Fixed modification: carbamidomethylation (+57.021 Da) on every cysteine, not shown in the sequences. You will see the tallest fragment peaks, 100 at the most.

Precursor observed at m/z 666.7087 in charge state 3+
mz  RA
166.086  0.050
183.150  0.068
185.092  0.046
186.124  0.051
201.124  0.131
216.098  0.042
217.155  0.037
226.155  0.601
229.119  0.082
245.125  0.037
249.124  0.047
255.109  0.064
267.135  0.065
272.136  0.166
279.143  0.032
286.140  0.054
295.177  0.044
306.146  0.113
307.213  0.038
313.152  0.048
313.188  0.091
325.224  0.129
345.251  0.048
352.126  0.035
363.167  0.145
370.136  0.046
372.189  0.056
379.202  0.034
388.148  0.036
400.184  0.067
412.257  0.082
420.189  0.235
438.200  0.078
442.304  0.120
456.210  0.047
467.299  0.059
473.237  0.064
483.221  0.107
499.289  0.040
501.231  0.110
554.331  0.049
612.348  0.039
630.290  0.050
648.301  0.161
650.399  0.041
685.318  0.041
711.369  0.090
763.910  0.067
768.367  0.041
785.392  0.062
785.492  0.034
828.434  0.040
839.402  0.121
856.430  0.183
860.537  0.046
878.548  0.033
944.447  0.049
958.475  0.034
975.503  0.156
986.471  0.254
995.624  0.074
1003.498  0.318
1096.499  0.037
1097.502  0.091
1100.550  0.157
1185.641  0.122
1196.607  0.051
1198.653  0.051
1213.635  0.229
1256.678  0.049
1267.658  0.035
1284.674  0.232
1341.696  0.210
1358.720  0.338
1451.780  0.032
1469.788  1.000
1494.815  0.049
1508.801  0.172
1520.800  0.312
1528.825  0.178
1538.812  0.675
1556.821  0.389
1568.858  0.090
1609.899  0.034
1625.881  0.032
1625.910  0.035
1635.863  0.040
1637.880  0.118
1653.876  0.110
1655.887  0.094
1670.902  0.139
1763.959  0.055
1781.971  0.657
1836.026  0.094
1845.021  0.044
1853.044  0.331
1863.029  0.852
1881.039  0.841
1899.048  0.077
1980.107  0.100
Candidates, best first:
- RDEREVAFPIAGKSPKVV (prob. 99%)
Molecular formula: C89H148N26O26
Calculated monoisotopic mass: 1997.1058 Da
Error: -0.8 ppm
Protein match: Acetyl-CoA hydrolase (acer-1, Q18599)
Organism: Caenorhabditis elegans
Precursor neutral mass: 1997.104 Da
What each peak is:
217.16	y2
345.25	y3
442.30	y4
785.49	y8
995.62	y10
272.14	b2
279.14	b4++
785.39	b6
856.43	b7
1003.50	b8
1100.55	b9
1213.64	b10
1284.67	b11
1341.70	b12
1469.79	b13
1556.82	b14
1653.88	b15
1781.97	b16
1881.04	b17
255.11	b2-NH3
768.37	b6-NH3
839.40	b7-NH3
986.47	b8-NH3
1196.61	b10-NH3
1451.78	b13-H2O
1538.81	b14-H2O
1635.86	b15-H2O
1763.96	b16-H2O
1863.03	b17-H2O
828.43	a7
975.50	a8
1185.64	a10
1256.68	a11
1528.83	a14
1625.88	a15
1853.04	a17
185.09	internal-SP
186.12	internal-GK
201.12	internal-EV-CO
226.16	internal-PK
229.12	internal-EV
295.18	internal-KSP-H2O
313.19	internal-KSP
325.22	internal-PKV
412.26	internal-SPKV
467.30	internal-PIAGK
554.33	internal-PIAGKS

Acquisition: The sample was prepared from Caenorhabditis elegans. The study asks whether the disordered C-terminal domain of the synaptonemal complex protein SYP-4 carries phosphorylation sites that regulate meiotic crossovers in C. elegans. HA-tagged SYP-4 was immunoprecipitated from meiotic nuclei of synchronised young adults (three biological replicates; two trypsin-digested, one chymotrypsin-digested) and analysed for phosphosites. There are no treatment or genotype comparisons. The sample: strain: syp-4::ha(ie29); gfp::cosa-1(meIs8); genotype: HA-tagged SYP-4, GFP-tagged COSA-1; material: meiotic nuclei from germline; time: young adult (48 hours after L1); medium: peptone-enriched nematode growth medium with E. coli OP50; treatment: bait: anti-HA antibody (SYP-4::HA); extract: anti-HA immunoprecipitation, in-gel digestion. Digestion: chymotrypsin.